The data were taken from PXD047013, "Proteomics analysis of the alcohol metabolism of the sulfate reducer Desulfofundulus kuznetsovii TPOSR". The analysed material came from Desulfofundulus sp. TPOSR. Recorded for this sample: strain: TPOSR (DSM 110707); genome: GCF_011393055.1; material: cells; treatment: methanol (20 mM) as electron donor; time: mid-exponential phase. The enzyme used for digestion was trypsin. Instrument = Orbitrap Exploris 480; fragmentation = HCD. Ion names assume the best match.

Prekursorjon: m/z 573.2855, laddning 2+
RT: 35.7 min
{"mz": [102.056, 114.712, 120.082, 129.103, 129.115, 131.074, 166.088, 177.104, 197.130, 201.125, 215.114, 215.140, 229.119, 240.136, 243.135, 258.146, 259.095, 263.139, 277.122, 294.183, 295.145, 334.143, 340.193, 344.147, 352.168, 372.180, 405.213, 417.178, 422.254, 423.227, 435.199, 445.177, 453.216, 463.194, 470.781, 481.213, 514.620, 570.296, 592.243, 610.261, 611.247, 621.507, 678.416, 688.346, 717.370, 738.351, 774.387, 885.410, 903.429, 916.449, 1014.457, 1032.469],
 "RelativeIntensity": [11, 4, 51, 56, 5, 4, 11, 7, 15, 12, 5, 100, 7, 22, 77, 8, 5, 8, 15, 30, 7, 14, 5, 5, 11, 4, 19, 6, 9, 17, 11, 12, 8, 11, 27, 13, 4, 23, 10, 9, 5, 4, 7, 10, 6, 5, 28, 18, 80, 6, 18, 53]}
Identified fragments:
166.088,y1
294.183,y2
423.227,y3
570.296,y4
717.370,y5
774.387,y6
903.429,y7
1032.469,y8
243.135,b2
372.180,b3
405.213,y3-H2O
1014.457,y8-H2O
215.140,a2
240.136,internal-EK-H2O
258.146,internal-EK
259.095,internal-EE
277.122,internal-FE
295.145,internal-FF
334.143,internal-EGF
352.168,internal-GFF
481.213,internal-EGFF
102.056,imm(E)
120.082,imm(F)
Proposed peptide: IEEGFFEKF
How sure: firm, 99%
Theoretical neutral mass: 1144.5441 Da
Cleavages seen: 8 of 8
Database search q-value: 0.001
Neutral mass: 1144.556 Da
Peptide ends: one end was not made by the enzyme